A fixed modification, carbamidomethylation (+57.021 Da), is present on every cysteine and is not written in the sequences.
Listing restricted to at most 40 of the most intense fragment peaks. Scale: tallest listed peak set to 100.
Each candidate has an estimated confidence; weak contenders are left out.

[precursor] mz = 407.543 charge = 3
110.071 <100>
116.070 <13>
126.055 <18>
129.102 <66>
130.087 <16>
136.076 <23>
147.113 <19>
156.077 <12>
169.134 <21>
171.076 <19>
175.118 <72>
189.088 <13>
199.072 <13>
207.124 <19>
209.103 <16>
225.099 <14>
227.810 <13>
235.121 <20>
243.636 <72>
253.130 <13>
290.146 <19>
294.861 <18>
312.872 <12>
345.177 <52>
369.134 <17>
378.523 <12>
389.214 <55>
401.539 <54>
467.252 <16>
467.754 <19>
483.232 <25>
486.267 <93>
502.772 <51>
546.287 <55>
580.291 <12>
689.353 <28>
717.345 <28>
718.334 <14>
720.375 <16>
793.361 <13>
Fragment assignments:
110.071: immonium H
175.118: y1
189.088: a2
199.072: b2-H2O
235.121: y4-NH3²⁺
243.636: y4²⁺
290.146: y2
389.214: y3
401.539: prec-H2O³⁺
467.252: y8²⁺
483.232: b5-H2O
486.267: y4
502.772: y9²⁺
546.287: y10²⁺
580.291: b6-H2O
717.345: b7-H2O
718.334: b7-NH3
720.375: y6
Suggested sequence: ESAGRPHPVDR
Confidence: almost certain, 99%
Backbone bonds with an ion: 8 of 10 | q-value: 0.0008 | Protein's organism: Mus musculus | Measured neutral mass: 1219.607 Da | Residues the ladder does not order: G4-R5, P6-H7

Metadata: Sample from Mus musculus. Enzyme used for proteolysis: trypsin. Measured on Orbitrap Exploris 480 (HCD).